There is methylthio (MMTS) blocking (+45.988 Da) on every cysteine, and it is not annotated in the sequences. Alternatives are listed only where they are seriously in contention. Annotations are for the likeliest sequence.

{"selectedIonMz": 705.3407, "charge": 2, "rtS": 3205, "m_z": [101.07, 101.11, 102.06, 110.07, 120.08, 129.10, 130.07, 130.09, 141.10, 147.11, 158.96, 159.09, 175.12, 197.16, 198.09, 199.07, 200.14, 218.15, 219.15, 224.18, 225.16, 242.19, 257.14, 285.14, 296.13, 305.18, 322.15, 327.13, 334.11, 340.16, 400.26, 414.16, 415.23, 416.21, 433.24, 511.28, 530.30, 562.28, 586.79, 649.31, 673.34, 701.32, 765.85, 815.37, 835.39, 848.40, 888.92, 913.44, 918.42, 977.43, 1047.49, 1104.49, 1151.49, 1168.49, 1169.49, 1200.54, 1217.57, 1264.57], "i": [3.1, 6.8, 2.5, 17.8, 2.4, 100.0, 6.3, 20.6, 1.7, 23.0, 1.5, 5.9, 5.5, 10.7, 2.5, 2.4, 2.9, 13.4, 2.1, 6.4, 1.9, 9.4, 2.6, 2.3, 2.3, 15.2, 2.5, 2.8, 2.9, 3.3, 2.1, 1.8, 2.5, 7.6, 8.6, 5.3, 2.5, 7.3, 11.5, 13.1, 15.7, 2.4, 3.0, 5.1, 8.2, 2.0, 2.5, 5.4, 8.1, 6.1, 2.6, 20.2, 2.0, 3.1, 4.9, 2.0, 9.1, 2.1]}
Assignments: 101.07 = imm. Q, 101.11 = a1, 102.06 = imm. E, 129.10 = y1-H2O, 130.09 = y1-NH3, 147.11 = y1, 159.09 = imm. W, 200.14 = y2-H2O, 218.15 = y2, 219.15 = y2 isotope, 224.18 = b2-H2O, 225.16 = b2-NH3, 242.19 = b2, 305.18 = y3, 334.11 = int(GEM(ox)), 415.23 = y4-H2O, 416.21 = y4-NH3, 433.24 = y4, 511.28 = b5-CH4SO, 562.28 = y5, 649.31 = y6, 673.34 = precursor-CH4SO++, 835.39 = y7, 848.40 = b7, 913.44 = b8-CH4SO, 918.42 = y8-CH4SO, 977.43 = b8, 1104.49 = y10-CH4SO, 1168.49 = y10, 1217.57 = y11-CH4SO
Call: KLGEM(ox)WSEQSAK
ID confidence: confident
Competing matches: none
Formula: C60H96N16O21S | Error: +0.8 ppm | Cleavages seen: 8 of 11 | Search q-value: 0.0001 | Organism: Homo sapiens

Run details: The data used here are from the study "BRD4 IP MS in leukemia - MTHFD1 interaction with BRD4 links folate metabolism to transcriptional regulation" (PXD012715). Sampled organism(s): Homo sapiens. Experimental condition: strain: MV4-11; material: nuclear extract of leukemia cells; treatment: anti-BRD4 pull-down; extract: BRD4 immunopurification, on-bead digest. Digestion protease: trypsin. Precursors were fragmented using HCD; instrument: Q Exactive.